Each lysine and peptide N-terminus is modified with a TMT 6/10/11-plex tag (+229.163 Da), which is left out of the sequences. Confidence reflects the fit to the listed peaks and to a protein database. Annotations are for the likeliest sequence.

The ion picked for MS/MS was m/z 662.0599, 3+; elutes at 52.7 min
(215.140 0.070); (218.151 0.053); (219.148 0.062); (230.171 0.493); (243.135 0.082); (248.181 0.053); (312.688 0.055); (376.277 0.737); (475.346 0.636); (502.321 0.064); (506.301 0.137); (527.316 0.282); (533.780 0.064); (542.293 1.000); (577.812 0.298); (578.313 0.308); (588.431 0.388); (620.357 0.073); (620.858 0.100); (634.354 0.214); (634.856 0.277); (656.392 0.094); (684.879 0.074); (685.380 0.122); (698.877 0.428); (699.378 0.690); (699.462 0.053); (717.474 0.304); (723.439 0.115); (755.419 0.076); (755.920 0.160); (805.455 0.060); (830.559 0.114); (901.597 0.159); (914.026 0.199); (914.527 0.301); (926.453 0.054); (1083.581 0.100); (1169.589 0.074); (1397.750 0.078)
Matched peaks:
- internal-LE-CO, 215.140
- tag ion, 230.171
- internal-LE, 243.135
- b4-NH3++, 312.688
- y1+, 376.277
- y2+, 475.346
- b3-NH3+, 527.316
- b8-NH3++, 533.780
- b8++, 542.293
- b9++, 577.812
- b9++ isotope, 578.313
- y3+, 588.431
- b10++, 634.354
- b10++ isotope, 634.856
- precursor-NH3+++, 656.392
- b11++, 698.877
- b11++ isotope, 699.378
- y4-H2O+, 699.462
- y4+, 717.474
- b5-NH3+, 723.439
- b12++, 755.419
- y5+, 830.559
- y6+, 901.597
- b8+, 1083.581
Leading candidate: GTRPVNNDALEIVK
Reliability: 90%
Alternatives: none in contention
Formula: C81[13C]8H152N22[15N]2O26; Precursor mass error: +3.0 ppm; Share of listed intensity explained: 81%; Backbone bonds with an ion: 6 of 13; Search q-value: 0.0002; Protein: Trifunctional enzyme subunit alpha, mitochondrial (Mtpalpha, Q9V397); Location: 657-670; Organism: Drosophila melanogaster; Precursor neutral mass: 1983.158 Da; Order taken from the database: G1-D8

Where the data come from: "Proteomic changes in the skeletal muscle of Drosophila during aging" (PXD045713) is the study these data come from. Sample: Drosophila melanogaster. Recorded for this sample: run type: fraction series; strain: w1118; material: thorax (skeletal muscle), male; mixed conditions: age 1 week and 8 weeks; fraction: 15. Protein cleavage by trypsin. Spectra from Orbitrap Fusion, fragmentation method HCD.